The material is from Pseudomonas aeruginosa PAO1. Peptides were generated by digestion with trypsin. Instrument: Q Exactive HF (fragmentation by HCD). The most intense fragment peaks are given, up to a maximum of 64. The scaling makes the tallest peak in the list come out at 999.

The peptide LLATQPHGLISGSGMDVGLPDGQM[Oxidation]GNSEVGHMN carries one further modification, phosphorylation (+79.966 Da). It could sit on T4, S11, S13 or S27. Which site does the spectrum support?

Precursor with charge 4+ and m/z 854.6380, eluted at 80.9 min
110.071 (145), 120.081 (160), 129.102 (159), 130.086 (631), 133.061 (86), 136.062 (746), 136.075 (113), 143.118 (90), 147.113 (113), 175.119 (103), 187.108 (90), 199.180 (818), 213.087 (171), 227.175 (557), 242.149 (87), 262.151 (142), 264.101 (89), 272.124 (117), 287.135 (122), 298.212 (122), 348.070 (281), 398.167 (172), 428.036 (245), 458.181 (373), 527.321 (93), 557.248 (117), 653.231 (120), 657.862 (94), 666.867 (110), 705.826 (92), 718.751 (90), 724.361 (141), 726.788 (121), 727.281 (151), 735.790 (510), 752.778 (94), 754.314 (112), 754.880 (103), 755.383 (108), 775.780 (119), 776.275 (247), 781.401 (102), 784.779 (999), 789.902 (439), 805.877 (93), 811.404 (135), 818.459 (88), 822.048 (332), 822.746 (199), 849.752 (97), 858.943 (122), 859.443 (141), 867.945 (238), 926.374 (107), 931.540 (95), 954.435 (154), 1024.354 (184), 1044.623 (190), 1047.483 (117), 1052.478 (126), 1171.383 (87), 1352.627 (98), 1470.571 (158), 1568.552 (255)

Ion evidence (y14^2+ at 784.779, b16^2+ at 789.902 and y14 at 1568.552) fits S27, not S13. There is a fit between y14^2+ at 784.779, b16^2+ at 789.902 and y14 at 1568.552 and S27, and none between y14^2+ at 784.779, b16^2+ at 789.902 and y14 at 1568.552 and S11. Looking at y14^2+ at 784.779, b16^2+ at 789.902 and y14 at 1568.552, the match is with S27, not with T4. S27 carries the modification: LLATQPHGLISGSGMDVGLPDGQM[Oxidation]GNS[Phospho]EVGHMN.

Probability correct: 99%
Annotation:
* 133.061 = y1
* 264.101 = y2
* 458.181 = y4
* 557.248 = y5
* 1024.354 = y9
* 1171.383 = y10
* 1568.552 = y14
* 784.779 = y14^2+
* 227.175 = b2
* 298.212 = b3
* 527.321 = b5
* 818.459 = b8
* 931.540 = b9
* 1044.623 = b10
* 666.867 = b14^2+
* 789.902 = b16^2+
* 867.945 = b18^2+
* 926.374 = y9-98
* 1470.571 = y14-98
* 735.790 = y14-98^2+
* 752.778 = y14-64^2+
* 775.780 = y14-18^2+
* 657.862 = b14-18^2+
* 858.943 = b18-18^2+
* 199.180 = a2
* 213.087 = int. PD
* 272.124 = int. DVG
* 398.167 = int. PDGQ
* 110.071 = immonium H
* 859.443 = b18-18^2+ M+1